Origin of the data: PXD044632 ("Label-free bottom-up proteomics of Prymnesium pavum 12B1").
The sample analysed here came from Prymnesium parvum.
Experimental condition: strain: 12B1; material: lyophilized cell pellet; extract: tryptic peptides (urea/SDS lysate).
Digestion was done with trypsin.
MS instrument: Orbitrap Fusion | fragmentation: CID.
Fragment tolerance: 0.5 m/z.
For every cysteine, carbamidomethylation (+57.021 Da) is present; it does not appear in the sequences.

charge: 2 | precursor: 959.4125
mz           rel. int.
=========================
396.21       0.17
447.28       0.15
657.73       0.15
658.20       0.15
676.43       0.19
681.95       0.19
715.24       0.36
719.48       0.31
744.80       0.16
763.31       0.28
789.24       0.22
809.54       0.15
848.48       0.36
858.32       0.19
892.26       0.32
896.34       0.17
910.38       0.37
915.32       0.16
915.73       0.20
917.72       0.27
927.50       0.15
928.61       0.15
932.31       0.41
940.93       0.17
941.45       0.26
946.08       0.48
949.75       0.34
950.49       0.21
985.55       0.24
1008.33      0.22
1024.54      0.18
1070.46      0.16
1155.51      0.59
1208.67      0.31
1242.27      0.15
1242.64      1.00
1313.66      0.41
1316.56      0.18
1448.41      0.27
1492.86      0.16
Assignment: IADFGTASFCEGDSNAQK (prob. 0.90)
PTMs: only the fixed ones | Monoisotopic mass: 1916.8211 Da | Share of listed intensity explained: 42% | Bond coverage: 7 of 17 | From protein: Protein kinase domain-containing protein (AB1Y20_023626, A0AB34JHE2) | Residues: 215-232 | Species: Prymnesium parvum
Peak identities: 447.28 b4 | 657.73 y12(2+) | 676.43 b7 | 719.48 y7 | 763.31 b8 | 848.48 y8 | 910.38 b9 | 950.49 precursor-18(2+) | 1008.33 y9 | 1070.46 b10 | 1155.51 y10 | 1242.64 y11 | 1313.66 y12